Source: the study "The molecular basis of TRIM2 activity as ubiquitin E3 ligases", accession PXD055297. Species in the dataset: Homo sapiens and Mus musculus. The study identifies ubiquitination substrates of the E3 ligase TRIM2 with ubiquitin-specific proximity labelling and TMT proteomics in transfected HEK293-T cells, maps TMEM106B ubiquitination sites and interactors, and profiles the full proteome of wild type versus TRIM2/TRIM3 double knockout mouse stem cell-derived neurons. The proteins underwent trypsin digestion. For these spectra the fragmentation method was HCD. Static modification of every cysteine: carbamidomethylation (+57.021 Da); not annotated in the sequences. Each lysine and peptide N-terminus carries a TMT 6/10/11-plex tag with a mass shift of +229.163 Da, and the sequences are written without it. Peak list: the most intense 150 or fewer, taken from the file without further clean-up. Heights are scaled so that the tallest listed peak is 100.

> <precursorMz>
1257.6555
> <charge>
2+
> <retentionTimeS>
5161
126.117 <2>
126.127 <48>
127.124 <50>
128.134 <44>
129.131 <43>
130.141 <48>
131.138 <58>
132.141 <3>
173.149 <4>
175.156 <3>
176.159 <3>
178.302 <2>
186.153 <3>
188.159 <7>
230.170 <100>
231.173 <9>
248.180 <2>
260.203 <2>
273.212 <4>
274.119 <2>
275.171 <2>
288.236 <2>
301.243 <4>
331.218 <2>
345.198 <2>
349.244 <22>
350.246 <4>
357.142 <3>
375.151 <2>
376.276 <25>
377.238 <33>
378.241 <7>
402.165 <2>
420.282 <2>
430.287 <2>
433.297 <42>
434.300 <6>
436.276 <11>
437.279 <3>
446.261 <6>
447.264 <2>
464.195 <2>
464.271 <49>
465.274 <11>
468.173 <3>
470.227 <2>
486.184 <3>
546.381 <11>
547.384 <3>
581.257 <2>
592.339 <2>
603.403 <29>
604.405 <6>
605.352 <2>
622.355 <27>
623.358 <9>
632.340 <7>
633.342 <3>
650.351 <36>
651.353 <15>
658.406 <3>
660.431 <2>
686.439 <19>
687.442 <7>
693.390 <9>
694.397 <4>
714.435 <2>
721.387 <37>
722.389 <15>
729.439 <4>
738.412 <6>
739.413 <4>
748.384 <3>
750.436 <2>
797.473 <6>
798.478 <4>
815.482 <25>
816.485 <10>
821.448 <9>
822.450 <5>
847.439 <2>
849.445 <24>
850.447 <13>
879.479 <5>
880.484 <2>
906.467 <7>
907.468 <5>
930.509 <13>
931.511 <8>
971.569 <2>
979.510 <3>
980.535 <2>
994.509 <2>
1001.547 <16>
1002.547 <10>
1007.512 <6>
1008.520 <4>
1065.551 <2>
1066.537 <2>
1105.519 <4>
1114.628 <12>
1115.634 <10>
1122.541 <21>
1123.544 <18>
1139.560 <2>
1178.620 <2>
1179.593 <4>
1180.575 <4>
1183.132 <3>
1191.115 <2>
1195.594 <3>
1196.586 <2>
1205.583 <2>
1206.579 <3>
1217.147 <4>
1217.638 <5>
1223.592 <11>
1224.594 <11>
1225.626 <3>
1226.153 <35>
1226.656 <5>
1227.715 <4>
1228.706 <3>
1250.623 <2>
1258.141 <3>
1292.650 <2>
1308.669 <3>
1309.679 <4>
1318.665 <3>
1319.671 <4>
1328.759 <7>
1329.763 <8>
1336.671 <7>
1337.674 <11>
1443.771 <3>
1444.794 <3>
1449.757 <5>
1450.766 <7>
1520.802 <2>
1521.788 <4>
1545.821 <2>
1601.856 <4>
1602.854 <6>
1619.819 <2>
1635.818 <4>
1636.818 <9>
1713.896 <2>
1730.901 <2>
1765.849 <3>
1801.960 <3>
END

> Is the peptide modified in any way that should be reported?
Yes, list oxidation on M15.

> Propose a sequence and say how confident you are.
1. FSWAQGTDTILADEM(ox)GLGK, 0.99

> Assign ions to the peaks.
  230.170 tag ion
  131.138 reporter ion
  127.124 reporter ion
  464.271 b2
  126.127 reporter ion
  130.141 reporter ion
  128.134 reporter ion
  129.131 reporter ion
  433.297 y2
  721.387 b4
  650.351 b3
  377.238 b1
  603.403 y4
  622.355 a3
  815.482 y6-CH4SO
  376.276 y1
  849.445 b5
  349.244 a1
  1122.541 b8
  686.439 y5-CH4SO
  1123.544 b8 isotope
  1001.547 y8-CH4SO
  722.389 b4 isotope
  651.353 b3 isotope
  930.509 y7-CH4SO
  850.447 b5 isotope
  1114.628 y9-CH4SO
  465.274 b2 isotope
  1223.592 b9
  436.276 a2
  1337.674 b10 isotope
  546.381 y3
  1224.594 b9 isotope
  1002.547 y8-CH4SO isotope
  1115.634 y9-CH4SO isotope
  816.485 y6-CH4SO isotope
  821.448 a5
  231.173 tag ion isotope
  693.390 a4
  623.358 a3 isotope
  1329.763 y11-CH4SO isotope
  931.511 y7-CH4SO isotope
  1336.671 b10
  906.467 b6
  687.442 y5-CH4SO isotope
  1328.759 y11-CH4SO
  378.241 b1 isotope
  632.340 b3-H2O
  1450.766 b11 isotope
  446.261 b2-H2O
  1602.854 y14-CH4SO isotope
  1007.512 b7
  604.405 y4 isotope
  434.300 y2 isotope
  907.468 b6 isotope
  879.479 y6
  1449.757 b11
  822.450 a5 isotope
  1601.856 y14-CH4SO
  1008.520 b7 isotope
  694.397 a4 isotope
  1105.519 b8-NH3
  350.246 a1 isotope
  1635.818 b13
  1319.671 b10-H2O isotope
  1227.715 y10-CH4SO
  1318.665 b10-H2O
  633.342 b3-H2O isotope
  437.279 a2 isotope
  1206.579 b9-H2O isotope
  132.141 reporter ion isotope
  547.384 y3 isotope
  1195.594 a9
  1205.583 b9-H2O
  750.436 y5
  1178.620 y9
  447.264 b2-H2O isotope
  126.117 reporter ion
  1520.802 b12
  994.509 y7
  375.151 int. GTDT
  402.165 int. QGTD
  880.484 y6 isotope
  274.119 int. SW
  1065.551 y8

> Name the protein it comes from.
Chromodomain-helicase-DNA-binding protein 5 (CHD5, Q8TDI0, Homo sapiens), residues 713 to 731 (other genes whose proteins hold it: 5).